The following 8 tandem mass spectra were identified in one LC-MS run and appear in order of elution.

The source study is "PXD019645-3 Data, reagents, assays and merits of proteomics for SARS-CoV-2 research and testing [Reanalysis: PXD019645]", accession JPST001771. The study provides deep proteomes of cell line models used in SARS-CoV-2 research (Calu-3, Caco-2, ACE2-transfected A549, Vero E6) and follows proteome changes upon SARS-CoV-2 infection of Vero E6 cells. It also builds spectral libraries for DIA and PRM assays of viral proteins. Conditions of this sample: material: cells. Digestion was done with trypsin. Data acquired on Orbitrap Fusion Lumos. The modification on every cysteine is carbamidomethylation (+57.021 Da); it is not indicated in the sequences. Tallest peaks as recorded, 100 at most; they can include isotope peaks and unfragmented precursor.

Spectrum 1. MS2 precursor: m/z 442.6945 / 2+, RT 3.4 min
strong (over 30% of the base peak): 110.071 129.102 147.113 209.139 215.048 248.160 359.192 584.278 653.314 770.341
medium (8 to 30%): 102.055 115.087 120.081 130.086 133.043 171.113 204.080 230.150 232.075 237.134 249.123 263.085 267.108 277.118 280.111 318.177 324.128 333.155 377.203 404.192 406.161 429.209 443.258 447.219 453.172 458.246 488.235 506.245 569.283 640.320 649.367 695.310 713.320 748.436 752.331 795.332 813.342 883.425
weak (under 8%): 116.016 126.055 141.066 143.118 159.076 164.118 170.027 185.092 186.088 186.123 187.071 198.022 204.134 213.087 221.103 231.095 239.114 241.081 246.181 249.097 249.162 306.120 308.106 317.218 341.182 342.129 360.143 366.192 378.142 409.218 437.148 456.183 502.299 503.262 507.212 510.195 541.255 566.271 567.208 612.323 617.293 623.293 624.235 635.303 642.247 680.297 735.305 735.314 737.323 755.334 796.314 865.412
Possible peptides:
1) ACFEETK 99%
Matched intensity: 38% | Bond coverage: 6 of 6
What each peak is: 653.314 y5, 248.160 y2, 129.102 y1-18, 147.113 y1, 359.192 y3-18, 506.245 y4, 813.342 y6, 232.075 b2, 130.086 y1-17, 204.080 a2, 120.081 Imm-F, 377.203 y3, 488.235 y4-18, 406.161 int FEE, 795.332 y6-18, 133.043 Imm-C(cam), 230.150 y2-18, 102.055 Imm-E, 437.148 int CFE, 635.303 y5-18, 507.212 int FEET, 249.162 y2+i, 796.314 y6-17

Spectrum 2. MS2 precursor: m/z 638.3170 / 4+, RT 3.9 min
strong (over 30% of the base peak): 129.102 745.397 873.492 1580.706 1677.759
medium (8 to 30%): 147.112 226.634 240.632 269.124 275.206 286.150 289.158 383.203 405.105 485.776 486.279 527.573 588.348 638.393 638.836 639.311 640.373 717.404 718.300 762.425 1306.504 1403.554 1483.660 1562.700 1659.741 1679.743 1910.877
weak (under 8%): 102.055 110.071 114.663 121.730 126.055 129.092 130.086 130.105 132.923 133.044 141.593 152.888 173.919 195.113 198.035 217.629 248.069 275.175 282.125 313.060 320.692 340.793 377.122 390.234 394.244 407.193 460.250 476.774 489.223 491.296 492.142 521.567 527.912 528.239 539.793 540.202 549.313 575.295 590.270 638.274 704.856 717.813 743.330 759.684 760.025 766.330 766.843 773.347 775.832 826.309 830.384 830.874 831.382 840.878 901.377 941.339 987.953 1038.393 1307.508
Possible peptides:
1) ERPPPPAKPPPDEEEEDHIDKK 98%
Matched intensity: 66% | Bond coverage: 12 of 21
What each peak is: 1677.759 y14, 1580.706 y13, 873.492 b8, 129.102 y1-18, 745.397 b7, 1483.660 y12, 275.206 y2, 717.404 a7, 1562.700 y13-18, 588.348 int PPPPAK, 269.124 b2-17, 527.573 y13^3, 286.150 b2, 383.203 b3, 1659.741 y14-18, 240.632 b4^2, 289.158 b5^2, 640.373 y5, 1910.877 b17, 147.112 y1, 486.279 b9^2+i, 485.776 b9^2, 394.244 int PPAK, 195.113 int PP, 390.234 y3, 130.086 y1-17, 831.382 y14-17^2+i, 407.193 int PPPD, 527.912 y13^3+i, 830.874 y14-17^2, 830.384 y14-18^2, 320.692 y5^2, 110.071 Imm-H, 476.774 b9-18^2, 130.105 y1-18+i, 102.055 a1, 491.296 int PPPAK

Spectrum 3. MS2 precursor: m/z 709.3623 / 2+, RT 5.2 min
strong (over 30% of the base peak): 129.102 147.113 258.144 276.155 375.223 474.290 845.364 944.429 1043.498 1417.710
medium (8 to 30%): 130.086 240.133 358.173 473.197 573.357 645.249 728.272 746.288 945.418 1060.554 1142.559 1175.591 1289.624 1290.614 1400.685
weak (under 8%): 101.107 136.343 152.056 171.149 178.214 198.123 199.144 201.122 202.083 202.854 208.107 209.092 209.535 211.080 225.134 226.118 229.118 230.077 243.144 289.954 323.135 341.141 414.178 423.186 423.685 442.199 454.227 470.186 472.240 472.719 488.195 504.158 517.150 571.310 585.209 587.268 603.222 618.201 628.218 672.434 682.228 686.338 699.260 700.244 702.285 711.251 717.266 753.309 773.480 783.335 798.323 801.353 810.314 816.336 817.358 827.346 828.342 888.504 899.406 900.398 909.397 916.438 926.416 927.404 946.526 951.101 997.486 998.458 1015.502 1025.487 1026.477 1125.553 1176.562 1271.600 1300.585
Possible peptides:
1) KNDDGDTVVVVEK 99%
Matched intensity: 80% | Bond coverage: 12 of 12
What each peak is: 1417.710 precursor, 129.102 y1-18, 845.364 b8, 1043.498 b10, 944.429 b9, 375.223 y3, 258.144 y2-18, 276.155 y2, 474.290 y4, 147.113 y1, 1142.559 b11, 1289.624 y12, 573.357 y5, 130.086 y1-17, 473.197 b4, 645.249 b6, 746.288 b7, 1175.591 y11, 358.173 b3, 1060.554 y10, 728.272 b7-18, 1271.600 b12, 226.118 b2-17, 1026.477 b10-17, 828.342 b8-17, 472.719 b9^2, 773.480 y7, 927.404 b9-17, 827.346 b8-18, 199.144 int VV, 1025.487 b10-18, 229.118 int VE, 101.107 a1, 1015.502 a10, 916.438 a9, 201.122 int TV, 243.144 b2, 926.416 b9-18, 414.178 b8-18^2, 171.149 int VV-28, 423.685 b8^2+i, 672.434 y6, 423.186 b8^2, 230.077 int ND, 1125.553 b11-17, 628.218 b6-17, 341.141 b3-17, 888.504 y8, 225.134 b2-18, 202.083 int ND-28

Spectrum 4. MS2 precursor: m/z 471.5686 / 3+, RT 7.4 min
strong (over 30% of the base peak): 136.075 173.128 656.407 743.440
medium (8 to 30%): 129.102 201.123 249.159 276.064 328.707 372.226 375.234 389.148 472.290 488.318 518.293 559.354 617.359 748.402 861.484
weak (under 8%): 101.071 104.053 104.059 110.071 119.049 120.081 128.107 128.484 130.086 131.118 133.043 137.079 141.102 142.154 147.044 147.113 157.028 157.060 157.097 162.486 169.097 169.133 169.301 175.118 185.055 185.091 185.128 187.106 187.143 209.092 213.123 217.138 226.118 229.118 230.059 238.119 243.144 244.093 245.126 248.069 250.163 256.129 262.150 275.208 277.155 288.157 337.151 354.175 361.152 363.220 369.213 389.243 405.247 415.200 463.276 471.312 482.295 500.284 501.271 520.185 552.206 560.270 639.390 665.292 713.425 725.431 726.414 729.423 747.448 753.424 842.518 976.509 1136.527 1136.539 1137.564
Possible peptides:
1) YICDLMVENKK 99%
Matched intensity: 30% | Bond coverage: 9 of 10
What each peak is: 136.075 Imm-Y, 617.359 y5, 249.159 a2, 389.148 int ICD, 748.402 y6, 518.293 y4, 129.102 y1-18, 372.226 y3-17, 861.484 y7, 1136.539 y9, 976.509 y8, 552.206 b4, 104.053 Imm-M, 389.243 y3, 133.043 Imm-C(cam), 250.163 a2+i, 500.284 y4-18, 147.113 y1, 277.155 b2, 275.208 y2, 520.185 int CDLM, 137.079 Imm-Y+i, 130.086 y1-17, 560.270 y9-17^2, 501.271 y4-17, 665.292 b5

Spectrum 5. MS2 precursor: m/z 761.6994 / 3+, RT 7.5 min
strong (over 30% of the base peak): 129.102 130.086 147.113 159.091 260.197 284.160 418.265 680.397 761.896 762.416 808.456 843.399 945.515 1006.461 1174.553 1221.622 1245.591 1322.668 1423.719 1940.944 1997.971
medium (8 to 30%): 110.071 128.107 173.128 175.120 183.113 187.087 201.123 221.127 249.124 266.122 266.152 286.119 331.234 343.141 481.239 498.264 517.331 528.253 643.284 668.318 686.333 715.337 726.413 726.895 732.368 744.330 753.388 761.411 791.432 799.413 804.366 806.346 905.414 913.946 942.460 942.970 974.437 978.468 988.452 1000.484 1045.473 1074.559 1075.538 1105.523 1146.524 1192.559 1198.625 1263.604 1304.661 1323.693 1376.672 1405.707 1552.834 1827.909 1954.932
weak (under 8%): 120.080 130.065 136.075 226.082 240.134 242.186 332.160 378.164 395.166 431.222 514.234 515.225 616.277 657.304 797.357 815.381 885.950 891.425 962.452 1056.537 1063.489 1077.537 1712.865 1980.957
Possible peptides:
1) (+42.01)-GWGGGGGCTPRPPIHQQPPER 90%
Matched intensity: 20% | Bond coverage: 10 of 20
What each peak is: 1997.971 y19, 1940.944 y18, 159.091 Imm-W, 942.460 y17^2, 1198.625 y10, 110.071 Imm-H, 498.264 y4, 942.970 y17^2+i, 286.119 b2, 913.946 y16^2, 343.141 b3, 1552.834 y13, 175.120 y1, 481.239 y4-17, 1712.865 y14, 962.452 y18-17^2, 1980.957 y19-17, 891.425 y7

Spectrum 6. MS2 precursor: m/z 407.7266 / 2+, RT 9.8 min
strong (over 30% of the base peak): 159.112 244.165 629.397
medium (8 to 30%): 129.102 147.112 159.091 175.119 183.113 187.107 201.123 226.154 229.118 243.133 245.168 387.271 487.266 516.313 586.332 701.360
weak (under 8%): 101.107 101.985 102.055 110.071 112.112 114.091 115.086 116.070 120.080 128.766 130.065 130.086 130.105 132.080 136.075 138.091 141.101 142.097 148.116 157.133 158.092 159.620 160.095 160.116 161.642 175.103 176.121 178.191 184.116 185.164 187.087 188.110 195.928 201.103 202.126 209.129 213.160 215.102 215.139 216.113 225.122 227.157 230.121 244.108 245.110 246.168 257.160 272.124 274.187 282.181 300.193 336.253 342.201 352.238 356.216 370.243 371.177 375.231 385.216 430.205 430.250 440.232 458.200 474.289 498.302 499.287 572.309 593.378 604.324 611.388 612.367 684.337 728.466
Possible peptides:
1) LDVGWPK 99%
Matched intensity: 45% | Bond coverage: 5 of 6
What each peak is: 244.165 y2, 159.091 Imm-W, 586.332 y5, 701.360 y6, 201.123 a2, 487.266 y4, 226.154 y2-18, 245.168 y2+i, 229.118 b2, 147.112 y1, 129.102 y1-18, 272.124 int DVG, 160.095 Imm-W+i, 458.200 int DVGW, 130.086 y1-17, 230.121 b2+i, 227.157 y2-18+i, 202.126 a2+i, 101.107 Imm-K, 440.232 int VGWP, 148.116 y1+i, 684.337 y6-17, 300.193 a3, 130.105 y1-18+i

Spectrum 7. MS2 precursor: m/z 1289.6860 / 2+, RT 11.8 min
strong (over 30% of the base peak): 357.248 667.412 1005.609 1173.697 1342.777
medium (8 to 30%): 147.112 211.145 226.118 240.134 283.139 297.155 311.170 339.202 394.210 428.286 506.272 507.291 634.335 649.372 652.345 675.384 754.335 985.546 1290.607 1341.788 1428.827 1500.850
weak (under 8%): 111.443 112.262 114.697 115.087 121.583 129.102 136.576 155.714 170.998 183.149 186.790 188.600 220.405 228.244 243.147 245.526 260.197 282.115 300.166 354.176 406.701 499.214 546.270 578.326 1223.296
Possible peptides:
1) GAGLGPQAPDSQASPAPAPQIPAAAPLK 90%
Matched intensity: 70% | Bond coverage: 10 of 27
What each peak is: 667.412 y7, 1005.609 y10, 357.248 y3, 1173.697 y12, 226.118 int PQ, 634.335 b8-18, 1341.788 y14, 339.202 int PQI, 507.291 int PAPQI, 428.286 y4, 311.170 int PAAA, 240.134 int APA, 652.345 b8, 394.210 int PQAP, 147.112 y1, 283.139 int GPQ, 211.145 int IP, 1428.827 y15, 297.155 int PQA, 354.176 int GPQA, 183.149 int IP-28, 260.197 y2, 578.326 int PQIPAA, 499.214 int PDSQA, 129.102 y1-18

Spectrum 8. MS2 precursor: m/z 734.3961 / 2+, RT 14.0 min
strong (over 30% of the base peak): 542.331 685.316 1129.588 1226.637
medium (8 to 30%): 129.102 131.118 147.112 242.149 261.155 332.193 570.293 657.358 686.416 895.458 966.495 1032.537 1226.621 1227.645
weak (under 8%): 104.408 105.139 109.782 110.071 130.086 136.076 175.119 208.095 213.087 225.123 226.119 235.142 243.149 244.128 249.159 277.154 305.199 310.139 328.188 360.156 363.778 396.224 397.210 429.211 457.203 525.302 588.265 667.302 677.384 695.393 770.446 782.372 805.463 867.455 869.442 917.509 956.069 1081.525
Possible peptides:
1) LQPPDFIDPLANK 99%
Matched intensity: 72% | Bond coverage: 10 of 12
What each peak is: 1226.637 y11, 685.316 int PPDFID, 542.331 y5, 1129.588 y10, 242.149 b2, 1227.645 y11+i, 129.102 y1-18, 657.358 y6, 261.155 y2, 332.193 y3, 570.293 int PPDFI, 1032.537 y9, 147.112 y1, 917.509 y8, 588.265 int PDFID, 226.119 int QP, 225.123 b2-17, 213.087 int PD, 310.139 int PPD, 360.156 int PDF, 244.128 y2-17, 770.446 y7, 130.086 y1-17, 396.224 int PLAN, 397.210 int DPLA, 525.302 y5-17